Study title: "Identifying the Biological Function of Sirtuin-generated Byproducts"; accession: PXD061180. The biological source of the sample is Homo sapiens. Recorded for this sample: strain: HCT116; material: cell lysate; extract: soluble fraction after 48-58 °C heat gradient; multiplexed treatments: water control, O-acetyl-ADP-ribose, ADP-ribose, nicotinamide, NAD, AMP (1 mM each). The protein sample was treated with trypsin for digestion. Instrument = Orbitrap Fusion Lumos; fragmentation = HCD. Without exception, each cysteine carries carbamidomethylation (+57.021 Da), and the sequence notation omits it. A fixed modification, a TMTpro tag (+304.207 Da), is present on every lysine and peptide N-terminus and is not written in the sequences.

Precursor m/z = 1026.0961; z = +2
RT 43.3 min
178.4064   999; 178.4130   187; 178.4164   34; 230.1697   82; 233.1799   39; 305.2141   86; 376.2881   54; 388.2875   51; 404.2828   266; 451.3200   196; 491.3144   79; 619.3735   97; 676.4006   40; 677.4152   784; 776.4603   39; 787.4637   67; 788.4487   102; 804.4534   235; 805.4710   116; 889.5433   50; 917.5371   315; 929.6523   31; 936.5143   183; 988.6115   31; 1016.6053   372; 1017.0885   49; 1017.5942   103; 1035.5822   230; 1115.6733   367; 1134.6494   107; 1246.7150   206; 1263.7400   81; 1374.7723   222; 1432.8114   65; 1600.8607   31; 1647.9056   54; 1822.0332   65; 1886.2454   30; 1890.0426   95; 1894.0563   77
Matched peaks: [(451.3200, "y1"), (677.4152, "y3"), (805.4710, "y4"), (936.5143, "y5"), (1035.5822, "y6"), (1134.6494, "y7"), (1432.8114, "y10"), (1647.9056, "y12"), (404.2828, "b1"), (491.3144, "b2"), (619.3735, "b3"), (676.4006, "b4"), (804.4534, "b5"), (917.5371, "b6"), (1016.6053, "b7"), (1115.6733, "b8"), (1246.7150, "b9"), (1374.7723, "b10"), (1600.8607, "b12"), (787.4637, "y4-H2O"), (788.4487, "y4-NH3"), (376.2881, "a1"), (776.4603, "a5"), (889.5433, "a6"), (988.6115, "a7"), (1017.0885, "p-H2O++"), (305.2141, "whole tag"), (1017.5942, "p-H2O++ iso1")]
Assignment: VSQGQLVVMQPEK (99%)
PTMs: only the fixed ones | Calculated mass: 2050.1742 Da | Error: +1.7 ppm | Share of listed intensity explained: 72% | Cleavages seen: 11 of 12 | From protein: Protein disulfide-isomerase A4 (PDIA4, P13667) | Stretches of unproven order: P11-E12